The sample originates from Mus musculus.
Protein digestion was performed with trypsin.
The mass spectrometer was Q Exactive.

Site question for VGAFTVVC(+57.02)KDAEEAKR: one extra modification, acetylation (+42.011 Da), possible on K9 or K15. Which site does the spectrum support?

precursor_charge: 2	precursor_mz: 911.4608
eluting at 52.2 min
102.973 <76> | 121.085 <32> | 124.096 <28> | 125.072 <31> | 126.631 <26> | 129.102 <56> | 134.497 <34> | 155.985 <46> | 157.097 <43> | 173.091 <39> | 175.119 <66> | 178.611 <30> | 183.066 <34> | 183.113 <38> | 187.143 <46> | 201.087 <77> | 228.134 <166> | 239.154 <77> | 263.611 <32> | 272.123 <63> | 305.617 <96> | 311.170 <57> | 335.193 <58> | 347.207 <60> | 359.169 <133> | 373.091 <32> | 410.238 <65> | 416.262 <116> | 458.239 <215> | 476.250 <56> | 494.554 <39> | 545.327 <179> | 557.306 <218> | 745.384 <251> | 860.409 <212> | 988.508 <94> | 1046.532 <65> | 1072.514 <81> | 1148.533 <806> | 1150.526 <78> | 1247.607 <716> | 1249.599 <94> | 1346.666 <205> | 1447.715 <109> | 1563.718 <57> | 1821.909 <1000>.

The position is K15, as in VGAFTVVC(+57.02)KDAEEAK(+42.01)R. There is a fit between y3 at 416.262, y6 at 745.384 and y7 at 860.409 and K15, and none between y3 at 416.262, y6 at 745.384 and y7 at 860.409 and K9.

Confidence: high
Fragment ions:
prec 1821.909
y9 1148.533
y10 1247.607
y6 745.384
b6-18 557.306
b5-18 458.239
y7 860.409
y11 1346.666
b3 228.134
y3 416.262
y12 1447.715
y8 988.508
internal AE 201.087
y1 175.119
b5 476.250
a2 129.102
b2 157.097
internal AE-28 173.091